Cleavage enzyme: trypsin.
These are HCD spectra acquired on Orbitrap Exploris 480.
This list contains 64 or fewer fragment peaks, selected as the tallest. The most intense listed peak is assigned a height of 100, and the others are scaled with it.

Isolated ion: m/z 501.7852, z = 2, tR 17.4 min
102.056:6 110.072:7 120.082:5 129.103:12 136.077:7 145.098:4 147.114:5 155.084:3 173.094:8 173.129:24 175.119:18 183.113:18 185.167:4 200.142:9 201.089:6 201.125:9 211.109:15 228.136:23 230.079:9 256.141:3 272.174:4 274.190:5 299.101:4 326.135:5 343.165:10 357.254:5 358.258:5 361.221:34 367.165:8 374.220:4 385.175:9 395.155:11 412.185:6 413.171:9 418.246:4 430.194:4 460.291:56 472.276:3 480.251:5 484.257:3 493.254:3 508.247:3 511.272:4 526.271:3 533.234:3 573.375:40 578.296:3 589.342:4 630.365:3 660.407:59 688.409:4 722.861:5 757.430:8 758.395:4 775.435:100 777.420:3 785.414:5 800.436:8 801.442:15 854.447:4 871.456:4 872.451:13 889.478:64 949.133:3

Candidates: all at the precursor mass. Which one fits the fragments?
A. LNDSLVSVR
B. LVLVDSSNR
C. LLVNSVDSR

The answer is A. For the b and y ions, the match counts are 11 for A, 2 for B and 2 for C.

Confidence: 99%
Peak labels: {"internal SL-CO": 173.13, "y1": 175.12, "internal SL-H2O": 183.11, "a2": 200.14, "internal SL": 201.13, "b2-NH3": 211.11, "b2": 228.14, "internal ND": 230.08, "y2": 274.19, "b3-NH3": 326.14, "b3": 343.17, "y3": 361.22, "b4-H2O": 412.19, "b4-NH3": 413.17, "b4": 430.19, "y4": 460.29, "y5": 573.38, "y6": 660.41, "y7-H2O": 757.43, "y7": 775.44, "y8-NH3": 872.45, "y8": 889.48}